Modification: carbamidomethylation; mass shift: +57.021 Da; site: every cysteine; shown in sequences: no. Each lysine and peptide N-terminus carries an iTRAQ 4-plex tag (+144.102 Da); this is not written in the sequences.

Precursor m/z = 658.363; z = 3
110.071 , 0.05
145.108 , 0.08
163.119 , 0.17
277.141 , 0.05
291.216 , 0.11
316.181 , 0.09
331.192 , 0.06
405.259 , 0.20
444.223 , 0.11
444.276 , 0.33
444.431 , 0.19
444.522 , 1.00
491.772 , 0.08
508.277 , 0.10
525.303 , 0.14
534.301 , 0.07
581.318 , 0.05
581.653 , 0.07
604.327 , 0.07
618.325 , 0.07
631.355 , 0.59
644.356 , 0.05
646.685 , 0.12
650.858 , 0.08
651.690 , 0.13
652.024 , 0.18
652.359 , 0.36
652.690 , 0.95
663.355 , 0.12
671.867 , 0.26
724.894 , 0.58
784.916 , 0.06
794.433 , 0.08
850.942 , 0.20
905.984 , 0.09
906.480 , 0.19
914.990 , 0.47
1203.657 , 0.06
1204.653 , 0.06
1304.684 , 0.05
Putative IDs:
- SHRPFVNFGRPEGGK | very strong
Modifications: only the fixed ones; Molecular formula: C83[13C]6H137N27[15N]2O22; Matched intensity: 53%; Bond coverage: 8 of 14; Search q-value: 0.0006; Source protein: RNA-binding protein 12B (RBM12B, Q8IXT5); Location: 881-895; Organism: Homo sapiens; Observed mass: 1972.067 Da; Order not fixed by the main ion series: H2-R3, P4-F5, V6-N7, F8-R10
Assignments:
110.071 , 0.05 <immonium H>
145.108 , 0.08 <whole tag>
163.119 , 0.17 <none>
277.141 , 0.05 <none>
291.216 , 0.11 <y1>
316.181 , 0.09 <y5++>
331.192 , 0.06 <none>
405.259 , 0.20 <y3>
444.223 , 0.11 <none>
444.276 , 0.33 <none>
444.431 , 0.19 <none>
444.522 , 1.00 <none>
491.772 , 0.08 <b7++>
508.277 , 0.10 <b3-NH3>
525.303 , 0.14 <b3>
534.301 , 0.07 <y4>
581.318 , 0.05 <y14+++>
581.653 , 0.07 <y14+++ iso1>
604.327 , 0.07 <none>
618.325 , 0.07 <none>
631.355 , 0.59 <y5>
644.356 , 0.05 <none>
646.685 , 0.12 <none>
650.858 , 0.08 <none>
651.690 , 0.13 <none>
652.024 , 0.18 <none>
652.359 , 0.36 <parent-H2O+++>
652.690 , 0.95 <parent-NH3+++>
663.355 , 0.12 <b10-NH3++>
671.867 , 0.26 <b10++>
724.894 , 0.58 <y12++>
784.916 , 0.06 <b12++>
794.433 , 0.08 <y13-NH3++>
850.942 , 0.20 <none>
905.984 , 0.09 <none>
906.480 , 0.19 <none>
914.990 , 0.47 <none>
1203.657 , 0.06 <none>
1204.653 , 0.06 <y10>
1304.684 , 0.05 <none>

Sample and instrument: The sample was sourced from Homo sapiens. Sample details: strain: HCT116; material: cells; health: colorectal cancer; itraq mix: metastatic clone (116, 117) vs non-metastatic parent clone (114, 115). The proteins underwent trypsin digestion. MS instrument: LTQ Orbitrap Velos.